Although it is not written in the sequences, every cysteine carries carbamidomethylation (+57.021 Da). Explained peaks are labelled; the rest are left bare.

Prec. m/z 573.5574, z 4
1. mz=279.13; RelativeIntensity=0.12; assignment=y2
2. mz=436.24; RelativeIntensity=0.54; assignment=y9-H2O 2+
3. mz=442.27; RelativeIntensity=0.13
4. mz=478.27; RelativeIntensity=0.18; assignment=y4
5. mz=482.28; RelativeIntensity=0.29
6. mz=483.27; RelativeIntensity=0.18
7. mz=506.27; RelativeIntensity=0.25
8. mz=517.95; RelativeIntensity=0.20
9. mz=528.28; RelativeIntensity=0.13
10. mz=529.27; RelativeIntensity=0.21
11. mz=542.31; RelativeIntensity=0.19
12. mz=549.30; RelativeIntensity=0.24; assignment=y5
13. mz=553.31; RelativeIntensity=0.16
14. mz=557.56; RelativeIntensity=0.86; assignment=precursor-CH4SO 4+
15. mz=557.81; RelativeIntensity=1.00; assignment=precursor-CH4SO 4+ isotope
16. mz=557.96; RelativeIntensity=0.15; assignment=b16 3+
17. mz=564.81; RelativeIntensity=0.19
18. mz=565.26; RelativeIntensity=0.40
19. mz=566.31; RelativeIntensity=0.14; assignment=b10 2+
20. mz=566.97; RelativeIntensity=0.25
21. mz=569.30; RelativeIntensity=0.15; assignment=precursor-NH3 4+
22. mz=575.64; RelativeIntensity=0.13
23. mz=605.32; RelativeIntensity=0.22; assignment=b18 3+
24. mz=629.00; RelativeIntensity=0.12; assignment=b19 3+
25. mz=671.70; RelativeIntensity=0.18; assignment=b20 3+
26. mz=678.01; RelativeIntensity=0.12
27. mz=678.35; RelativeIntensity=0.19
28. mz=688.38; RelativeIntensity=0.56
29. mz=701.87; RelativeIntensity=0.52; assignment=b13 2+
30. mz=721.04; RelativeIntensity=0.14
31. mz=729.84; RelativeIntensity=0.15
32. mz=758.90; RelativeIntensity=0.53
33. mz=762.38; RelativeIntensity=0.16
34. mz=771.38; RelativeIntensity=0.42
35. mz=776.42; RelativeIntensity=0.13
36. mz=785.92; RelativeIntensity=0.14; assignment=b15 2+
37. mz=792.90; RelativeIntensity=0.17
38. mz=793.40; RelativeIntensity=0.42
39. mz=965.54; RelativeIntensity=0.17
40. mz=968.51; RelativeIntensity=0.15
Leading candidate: TKM[Oxidation]RVDTGILGVDPATAAAKPY (90%)
Calculated monoisotopic mass: 2290.1991 Da
Precursor error: +0.6 ppm
Bonds covered: 8 of 21
Precursor neutral mass: 2290.200 Da
Order not shown by the fragments: T1-L10, G11-D13, P14-A15, P21-Y22

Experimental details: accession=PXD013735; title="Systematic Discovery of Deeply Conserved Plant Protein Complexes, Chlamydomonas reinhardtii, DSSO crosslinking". Source species: Chlamydomonas reinhardtii. Co-fractionation and crosslinking mass spectrometry to discover conserved protein complexes in Chlamydomonas reinhardtii. A native cell extract was separated by size exclusion chromatography. Each fraction was crosslinked with DSSO and digested with trypsin or chymotrypsin, and each digest was run twice. Cleaved with chymotrypsin. Instrument: Orbitrap Fusion Lumos (fragmentation by CID).